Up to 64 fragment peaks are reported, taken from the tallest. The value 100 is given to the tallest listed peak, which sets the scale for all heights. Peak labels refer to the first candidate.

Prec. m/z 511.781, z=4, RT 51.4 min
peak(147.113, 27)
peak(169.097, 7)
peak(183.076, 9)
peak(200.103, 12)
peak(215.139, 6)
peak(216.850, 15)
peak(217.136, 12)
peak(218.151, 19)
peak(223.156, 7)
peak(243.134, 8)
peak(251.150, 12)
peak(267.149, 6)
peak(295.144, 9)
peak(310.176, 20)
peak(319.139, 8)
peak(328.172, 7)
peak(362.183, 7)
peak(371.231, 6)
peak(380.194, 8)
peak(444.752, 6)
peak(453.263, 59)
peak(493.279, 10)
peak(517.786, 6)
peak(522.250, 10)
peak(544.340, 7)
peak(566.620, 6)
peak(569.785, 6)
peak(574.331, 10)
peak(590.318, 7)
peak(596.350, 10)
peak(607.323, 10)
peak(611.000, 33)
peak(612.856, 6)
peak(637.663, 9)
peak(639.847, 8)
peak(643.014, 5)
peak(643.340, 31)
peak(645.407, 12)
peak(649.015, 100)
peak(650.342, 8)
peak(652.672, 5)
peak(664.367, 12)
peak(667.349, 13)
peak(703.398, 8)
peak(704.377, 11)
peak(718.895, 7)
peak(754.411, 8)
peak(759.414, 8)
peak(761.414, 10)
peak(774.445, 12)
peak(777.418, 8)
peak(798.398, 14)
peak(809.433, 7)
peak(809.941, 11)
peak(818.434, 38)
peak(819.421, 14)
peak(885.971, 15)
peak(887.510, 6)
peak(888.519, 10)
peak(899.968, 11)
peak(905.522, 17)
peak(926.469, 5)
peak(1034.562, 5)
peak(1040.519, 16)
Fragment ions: 147.113 y1 +K, 310.176 y2 +Y, 905.522 y7, 453.263 y7(2+), 1034.562 y8 +E, 517.786 y8(2+), 574.331 y9(2+) +I, 639.847 y10(2+) +M, 809.433 y13(2+) +PLE, 611.000 y15(3+) +GR, 649.015 y16(3+) +N, 887.510 y7-H2O, 444.752 y7-NH3(2+), 328.172 NGR internal, 596.350 PRTLQ internal, 759.414 PRTLQY internal, 809.941 y13(2+)+i
Potential peptides:
- VNGRPLEMIEPRTLQYK: near certain
Calculated monoisotopic mass: 2043.0935 Da | Explained intensity: 40% | Bonds covered: 9 of 16 | Protein match: Small ribosomal subunit protein uS9 (Rps16, P14131) | Taxon: Mus musculus | Precursor neutral mass: 2043.095 Da

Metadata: Sample organism: Mus musculus. Experimental condition: strain: NRAS-mutated mouse melanoma cells; material: cultured melanoma cells; medium: HAM F-12 with 10% fetal bovine serum; extract: anti-ARAF immunoprecipitation, on-bead tryptic digest. Protein cleavage by trypsin. How were the spectra acquired? On Q Exactive HF-X, using HCD.